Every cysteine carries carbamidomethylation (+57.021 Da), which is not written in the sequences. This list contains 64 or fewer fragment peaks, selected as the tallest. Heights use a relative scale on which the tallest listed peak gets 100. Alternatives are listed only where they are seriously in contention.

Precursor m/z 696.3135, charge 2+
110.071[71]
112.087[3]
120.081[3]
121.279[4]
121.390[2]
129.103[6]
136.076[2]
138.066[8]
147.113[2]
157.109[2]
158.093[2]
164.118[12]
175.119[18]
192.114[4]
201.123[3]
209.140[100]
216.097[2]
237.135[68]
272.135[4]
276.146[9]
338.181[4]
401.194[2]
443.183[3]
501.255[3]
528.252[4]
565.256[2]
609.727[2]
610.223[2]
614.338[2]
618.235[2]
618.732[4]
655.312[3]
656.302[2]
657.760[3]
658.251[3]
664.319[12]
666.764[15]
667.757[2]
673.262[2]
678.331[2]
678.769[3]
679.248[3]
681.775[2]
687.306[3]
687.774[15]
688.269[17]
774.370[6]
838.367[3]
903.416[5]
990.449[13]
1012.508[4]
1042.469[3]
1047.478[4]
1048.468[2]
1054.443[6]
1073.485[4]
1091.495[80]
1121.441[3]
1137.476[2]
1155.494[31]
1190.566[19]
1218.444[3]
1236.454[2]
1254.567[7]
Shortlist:
1. HVTSECLGWM[Oxidation]R | 99%
Modified residues: oxidation on M10 | Mass error: +0.2 ppm | Explained intensity: 73% | Bonds covered: 7 of 10 | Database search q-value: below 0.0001 | Protein's organism: Homo sapiens | Order not fixed by the main ion series: S4-E5, G8-M10
Assigned peaks:
110.071  immonium H
112.087  immonium R-NH3
157.109  y1-H2O
158.093  y1-NH3
175.119  y1
201.123  int(VT)
209.140  a2
237.135  b2
338.181  b3
501.255  y4-CH4SO
565.256  y4
614.338  y5-CH4SO
664.319  precursor-CH4SO++
678.331  y5
687.306  precursor-H2O++
774.370  y6-CH4SO
838.367  y6
903.416  y7-CH4SO
990.449  y8-CH4SO
1054.443  y8
1091.495  y9-CH4SO
1137.476  y9-H2O
1155.494  y9
1190.566  y10-CH4SO
1254.567  y10

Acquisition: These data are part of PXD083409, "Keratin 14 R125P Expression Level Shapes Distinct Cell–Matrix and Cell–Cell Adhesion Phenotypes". The sample analysed here came from Homo sapiens. Experimental condition: material: integrin adhesion complexes from keratinocytes; time: 72 h culture; extract: DTBP-crosslinked integrin adhesion complex isolation, in-gel trypsin digestion. Enzyme used for proteolysis: trypsin. Spectrometer: Q Exactive HF.